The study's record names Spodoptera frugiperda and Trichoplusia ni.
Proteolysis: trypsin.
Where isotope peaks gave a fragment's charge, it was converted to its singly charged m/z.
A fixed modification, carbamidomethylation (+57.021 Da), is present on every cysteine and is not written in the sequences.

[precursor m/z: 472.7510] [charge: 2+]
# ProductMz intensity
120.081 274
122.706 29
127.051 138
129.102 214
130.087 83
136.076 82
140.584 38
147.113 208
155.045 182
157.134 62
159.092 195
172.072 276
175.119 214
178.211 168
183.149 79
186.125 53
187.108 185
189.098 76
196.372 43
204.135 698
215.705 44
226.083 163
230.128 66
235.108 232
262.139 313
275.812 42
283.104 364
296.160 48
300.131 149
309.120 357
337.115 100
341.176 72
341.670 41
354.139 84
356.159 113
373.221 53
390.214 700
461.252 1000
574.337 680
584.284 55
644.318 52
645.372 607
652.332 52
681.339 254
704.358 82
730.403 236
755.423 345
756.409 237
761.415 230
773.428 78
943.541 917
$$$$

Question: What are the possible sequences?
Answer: GNQALAWGK - high, 99%

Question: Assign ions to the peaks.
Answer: 461.25 y4, 390.21 y3, 204.14 y2, 574.34 y5, 645.37 y6, 283.10 b3-17, 172.07 b2, 756.41 y7-17, 129.10 y1-18, 147.11 y1, 159.09 imm W, 187.11 y2-17, 155.05 b2-17, 300.13 b3, 354.14 b4-17, 130.09 y1-17, 773.43 y7, 186.13 y2-18

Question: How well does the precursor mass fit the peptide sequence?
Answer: Theory gives m/z 472.7511; the error is then -0.1 ppm.

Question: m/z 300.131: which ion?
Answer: m/z 300.131, ion b3, the first 3 residues (GNQ), charge 1+.

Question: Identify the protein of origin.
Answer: Stress-induced-phosphoprotein 1 (LOC113497453, A0A7E5VWU5, Trichoplusia ni), residues 11 to 19.

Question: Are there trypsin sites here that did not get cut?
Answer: Count: 0.